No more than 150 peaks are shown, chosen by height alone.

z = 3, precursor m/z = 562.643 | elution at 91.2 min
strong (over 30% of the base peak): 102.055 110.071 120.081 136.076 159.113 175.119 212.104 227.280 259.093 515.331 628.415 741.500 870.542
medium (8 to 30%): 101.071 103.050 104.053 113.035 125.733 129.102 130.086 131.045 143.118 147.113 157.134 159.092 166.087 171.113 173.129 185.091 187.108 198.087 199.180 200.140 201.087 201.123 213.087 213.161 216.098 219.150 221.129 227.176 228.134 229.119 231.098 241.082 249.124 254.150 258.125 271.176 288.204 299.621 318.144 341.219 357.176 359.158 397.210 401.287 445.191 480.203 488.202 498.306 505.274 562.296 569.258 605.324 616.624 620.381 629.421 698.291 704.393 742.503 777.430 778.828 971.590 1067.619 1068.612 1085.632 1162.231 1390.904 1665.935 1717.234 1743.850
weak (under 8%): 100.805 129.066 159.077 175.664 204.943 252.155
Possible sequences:
- (carb)-SVEELNTELLNLLR | 85%
Molecular formula: C72H124N20O26 | Calculated monoisotopic mass: 1684.8996 Da | Cleavages seen: 12 of 13
Assignments:
y1: 175.119
y2: 288.204
y3: 401.287
y4: 515.331
y5: 628.415
y6: 741.500
y7: 870.542
y8: 971.590
y9: 1085.632
b1: 131.045
b3: 359.158
b4: 488.202
y2-NH3: 271.176
y4-NH3: 498.306
y9-H2O: 1067.619
y9-NH3: 1068.612
b2-H2O: 212.104
a1: 103.050
int LLN: 341.219
int ELN: 357.176
Imm-E: 102.055
y5 isotope: 629.421
y6 isotope: 742.503

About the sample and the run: Digestion of the proteins employed trypsin. The fragmentation method was HCD.